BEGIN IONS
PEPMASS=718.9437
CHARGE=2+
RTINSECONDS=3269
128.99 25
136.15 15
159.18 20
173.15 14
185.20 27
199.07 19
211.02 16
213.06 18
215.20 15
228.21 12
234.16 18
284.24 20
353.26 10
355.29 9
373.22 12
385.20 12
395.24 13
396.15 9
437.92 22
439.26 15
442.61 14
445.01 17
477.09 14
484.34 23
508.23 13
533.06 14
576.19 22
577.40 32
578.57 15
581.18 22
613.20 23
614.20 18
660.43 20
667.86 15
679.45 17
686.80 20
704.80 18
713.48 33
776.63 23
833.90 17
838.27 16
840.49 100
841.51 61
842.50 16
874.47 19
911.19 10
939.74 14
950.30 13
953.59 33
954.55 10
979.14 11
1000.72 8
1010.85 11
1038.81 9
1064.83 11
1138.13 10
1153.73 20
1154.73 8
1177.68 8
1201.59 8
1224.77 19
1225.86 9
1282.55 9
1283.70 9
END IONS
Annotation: 373.22: y3 +PTR | 840.49: y7 | 953.59: y8 +L | 1153.73: y10 +SL | 577.40: y10++ | 1224.77: y11 +A | 213.06: b2 +VL | 284.24: b3 +A | 484.34: b5 +SL | 1064.83: b10 | 353.26: b4-H2O | 185.20: a2 | 841.51: y7 13C | 954.55: y8 13C | 1154.73: y10 13C | 1225.86: y11 13C
Candidates, best first:
1. VLASLLPEKLPTR, 95%
Modifications: none | Calculated monoisotopic mass: 1435.8762 Da | Precursor mass error: -2.4 ppm | Intensity explained: 36% | Bond coverage: 5 of 12 | Protein match: Microtubule-actin cross-linking factor 1, isoforms 1/2/3/4 (Macf1, Q9QXZ0) | Measured neutral mass: 1435.873 Da | Order not fixed by the main ion series: V1-L2, S4-L5, P7-L10, P11-R13

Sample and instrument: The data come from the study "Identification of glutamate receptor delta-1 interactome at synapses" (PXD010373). Origin (species): Mus musculus. Sample details: strain: Swiss; material: brain synaptic membrane fraction; time: postnatal day 15; extract: immunoprecipitation, on-bead tryptic digest. Peptides were produced with trypsin as the protease. Setup: Orbitrap Fusion Lumos, HCD. MS2 resolution: low (0.5 m/z tolerance).